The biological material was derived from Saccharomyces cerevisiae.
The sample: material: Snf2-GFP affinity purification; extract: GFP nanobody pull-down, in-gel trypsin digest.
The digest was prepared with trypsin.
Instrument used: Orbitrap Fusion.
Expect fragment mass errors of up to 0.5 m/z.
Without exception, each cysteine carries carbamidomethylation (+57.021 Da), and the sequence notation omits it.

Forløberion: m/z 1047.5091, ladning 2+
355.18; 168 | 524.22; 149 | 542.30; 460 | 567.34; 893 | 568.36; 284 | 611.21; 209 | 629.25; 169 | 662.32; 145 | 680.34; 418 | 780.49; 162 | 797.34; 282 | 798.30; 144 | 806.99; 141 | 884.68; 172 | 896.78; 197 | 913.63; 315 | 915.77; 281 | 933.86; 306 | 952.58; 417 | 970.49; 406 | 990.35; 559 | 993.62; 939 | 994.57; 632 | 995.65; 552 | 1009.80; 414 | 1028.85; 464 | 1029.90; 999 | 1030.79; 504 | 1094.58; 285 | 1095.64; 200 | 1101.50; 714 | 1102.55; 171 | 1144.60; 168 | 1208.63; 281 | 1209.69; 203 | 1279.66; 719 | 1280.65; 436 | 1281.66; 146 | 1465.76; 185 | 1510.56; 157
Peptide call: (+27.99)-QLGNTSSVANTPSEIPDAHK - 0.85
Formula: C87H140N26O34 | Theoretical neutral mass: 2093.0025 Da | Error: +0.5 ppm | Bonds covered: 10 of 19 | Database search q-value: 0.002 | Taxon: Saccharomyces cerevisiae | Precursor neutral mass: 2093.004 Da
Peak assignments:
- y9, 993.62
- y5, 567.34
- y12, 1279.66
- b11, 1101.50
- y9 13C, 994.57
- b5, 542.30
- y12 13C, 1280.65
- y6, 680.34
- y10, 1094.58
- y5 13C, 568.36
- b8-H2O, 797.34
- y11, 1208.63
- b6-H2O, 611.21
- y11 13C, 1209.69
- y10 13C, 1095.64
- y14, 1465.76
- y17²⁺, 884.68
- b11 13C, 1102.55
- b6, 629.25
- y3, 355.18
- b5-H2O, 524.22
- y6-H2O, 662.32